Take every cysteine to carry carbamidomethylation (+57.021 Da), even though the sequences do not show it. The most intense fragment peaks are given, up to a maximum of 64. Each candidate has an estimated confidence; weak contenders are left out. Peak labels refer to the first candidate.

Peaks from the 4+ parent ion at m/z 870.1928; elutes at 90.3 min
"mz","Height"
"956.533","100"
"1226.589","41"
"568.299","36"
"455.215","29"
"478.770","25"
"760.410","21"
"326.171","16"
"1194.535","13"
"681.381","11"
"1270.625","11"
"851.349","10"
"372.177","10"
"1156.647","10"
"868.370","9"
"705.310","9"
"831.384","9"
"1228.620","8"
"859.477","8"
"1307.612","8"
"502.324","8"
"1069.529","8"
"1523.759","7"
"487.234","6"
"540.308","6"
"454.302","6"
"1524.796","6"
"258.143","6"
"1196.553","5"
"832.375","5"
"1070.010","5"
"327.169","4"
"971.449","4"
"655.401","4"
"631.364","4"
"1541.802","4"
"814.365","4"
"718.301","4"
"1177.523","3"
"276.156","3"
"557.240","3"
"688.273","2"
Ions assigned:
276.156	y2
502.324	y4
631.364	y5
760.410	y6
859.477	y7
956.533	y8
478.770	y8(2+)
1156.647	y10
705.310	b7
868.370	b8
1194.535	b12
1307.612	b13
258.143	y2-H2O
557.240	b6-NH3
851.349	b8-NH3
1196.553	b24-NH3(2+)
326.171	internal PVE
327.169	internal PSAA
372.177	internal EEL
455.215	internal PVEE
568.299	internal PVEEL
681.381	internal PVEELI
Ranking:
  LGMGTNMYPSAALLGTDKDSNIASIPVEELIEK | fairly high, 90%
Molecular formula: C151H249N37O52S2
Calculated mass: 3476.7419 Da
Precursor mass error: +0.1 ppm
Matched intensity: 71%
Bonds covered: 11 of 32
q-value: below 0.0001
Stretches of unproven order: L1-M7, P9-A12, L14-A23, S24-I25, E32-K33

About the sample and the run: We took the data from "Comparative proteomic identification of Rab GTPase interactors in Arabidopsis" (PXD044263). Species: Arabidopsis thaliana. Sample conditions: strain: Col-0; material: roots; treatment: naphthyl acetic acid; dose: 5 µM; time: 3 days after treatment (17 days growth); medium: 0.3x Murashige and Skoog, 1% sucrose, liquid; extract: anti-GFP co-immunoprecipitation of crosslinked microsomes. Proteolytic enzyme: trypsin. Measurements were performed with Q Exactive as the instrument.